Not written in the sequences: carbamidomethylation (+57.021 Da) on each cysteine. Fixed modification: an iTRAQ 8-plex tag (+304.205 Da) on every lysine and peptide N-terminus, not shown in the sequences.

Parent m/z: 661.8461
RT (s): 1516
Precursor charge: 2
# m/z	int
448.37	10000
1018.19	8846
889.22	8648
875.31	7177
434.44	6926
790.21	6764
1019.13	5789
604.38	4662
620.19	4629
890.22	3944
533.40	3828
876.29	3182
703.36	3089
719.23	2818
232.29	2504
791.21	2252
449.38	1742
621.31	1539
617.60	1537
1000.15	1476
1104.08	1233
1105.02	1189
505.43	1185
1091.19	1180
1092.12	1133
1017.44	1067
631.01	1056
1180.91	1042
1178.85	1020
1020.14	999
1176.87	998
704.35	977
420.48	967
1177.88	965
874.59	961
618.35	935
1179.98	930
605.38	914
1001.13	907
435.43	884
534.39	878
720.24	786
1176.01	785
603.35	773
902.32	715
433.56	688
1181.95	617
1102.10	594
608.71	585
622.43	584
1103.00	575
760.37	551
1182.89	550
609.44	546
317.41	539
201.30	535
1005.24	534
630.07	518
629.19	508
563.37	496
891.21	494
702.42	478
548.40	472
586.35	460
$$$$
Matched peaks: 232.29 y2 +GR, 448.37 y4 +SE, 563.37 y5 +D, 620.19 y6 +G, 719.23 y7 +V, 790.21 y8 +A, 889.22 y9 +V, 434.44 b1 +E, 533.40 b2 +V, 604.38 b3 +A, 703.36 b4 +V, 760.37 b5 +G, 875.31 b6 +D, 586.35 b3-H2O, 505.43 a2, 435.43 b1 isotope, 449.38 y4 isotope, 534.39 b2 isotope, 605.38 b3 isotope, 621.31 y6 isotope, 704.35 b4 isotope, 720.24 y7 isotope, 791.21 y8 isotope, 876.29 b6 isotope, 890.22 y9 isotope
Candidate: EVAVGDSEGR
Est. probability: 0.99
Monoisotopic mass: 1321.6781 Da; Error: -0.3 ppm; Intensity explained: 64%; Backbone bonds with an ion: 7 of 9; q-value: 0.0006; Observed mass: 1321.678 Da

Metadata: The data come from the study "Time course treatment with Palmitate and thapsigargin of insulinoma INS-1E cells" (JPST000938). The sample was obtained from Rattus rattus. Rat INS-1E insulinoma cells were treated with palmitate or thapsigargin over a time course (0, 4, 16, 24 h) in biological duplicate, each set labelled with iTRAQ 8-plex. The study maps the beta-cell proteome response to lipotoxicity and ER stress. Conditions of this sample: material: INS-1E insulinoma cells; strain: INS-1E. Digestion was done with trypsin. The spectra come from LTQ Orbitrap Velos, and fragmentation was by CID. Expect fragment mass errors of up to 0.5 m/z.